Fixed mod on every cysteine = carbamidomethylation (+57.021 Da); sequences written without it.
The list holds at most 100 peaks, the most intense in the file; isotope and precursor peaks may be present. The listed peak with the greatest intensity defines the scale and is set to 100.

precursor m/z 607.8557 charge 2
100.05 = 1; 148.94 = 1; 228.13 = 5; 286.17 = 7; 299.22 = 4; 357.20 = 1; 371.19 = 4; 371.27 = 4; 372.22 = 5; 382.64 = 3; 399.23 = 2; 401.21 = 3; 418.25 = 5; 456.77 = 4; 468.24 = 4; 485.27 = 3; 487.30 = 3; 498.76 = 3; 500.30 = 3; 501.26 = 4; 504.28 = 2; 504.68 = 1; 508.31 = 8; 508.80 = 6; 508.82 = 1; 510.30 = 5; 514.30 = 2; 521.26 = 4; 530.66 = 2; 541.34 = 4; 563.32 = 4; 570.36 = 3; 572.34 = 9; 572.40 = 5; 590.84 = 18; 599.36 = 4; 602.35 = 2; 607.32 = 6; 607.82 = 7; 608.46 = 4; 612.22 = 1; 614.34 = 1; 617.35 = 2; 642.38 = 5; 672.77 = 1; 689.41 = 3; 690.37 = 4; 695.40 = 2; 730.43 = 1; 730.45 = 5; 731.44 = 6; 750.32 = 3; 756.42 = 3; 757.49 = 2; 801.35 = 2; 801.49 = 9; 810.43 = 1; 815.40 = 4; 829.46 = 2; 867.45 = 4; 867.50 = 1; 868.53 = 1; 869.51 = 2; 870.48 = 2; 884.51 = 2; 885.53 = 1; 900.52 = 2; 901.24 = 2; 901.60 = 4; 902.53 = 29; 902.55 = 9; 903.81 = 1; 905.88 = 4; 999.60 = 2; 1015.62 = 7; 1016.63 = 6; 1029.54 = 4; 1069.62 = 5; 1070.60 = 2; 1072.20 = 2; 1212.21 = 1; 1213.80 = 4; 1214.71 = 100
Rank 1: AQITALIDKNK
Confidence: 0.99
Elemental formula: C53H95N15O17
Cleavages seen: 7 of 10
Precursor neutral mass: 1213.697 Da
Residues the ladder does not order: D8-K11
Fragment matches: y4 (504.28), y5 (617.35), y6 (730.45), y7 (801.49), y8 (902.53), y9 (1015.62), y9^2 (508.31), y10^2 (572.34), b5 (485.27), y3-NH3 (372.22), y8-H2O (884.51), b5-NH3 (468.24), parent-NH3^2 (599.36), parent (1214.71), y9^2 iso1 (508.80), y9 iso1 (1016.63)

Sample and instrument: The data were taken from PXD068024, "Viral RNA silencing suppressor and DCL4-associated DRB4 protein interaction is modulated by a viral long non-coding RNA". The sample analysed here came from Nicotiana benthamiana. Agroinfiltrated leaves; biotin 200 µM for 6 h; RIPA lysis, desalting, streptavidin bead enrichment, on-bead trypsin digestion; nanoElute 2 with timsTOF Pro 2, DDA. Anti-Flag immunoprecipitation runs on Q Exactive Plus. Cleavage enzyme: trypsin.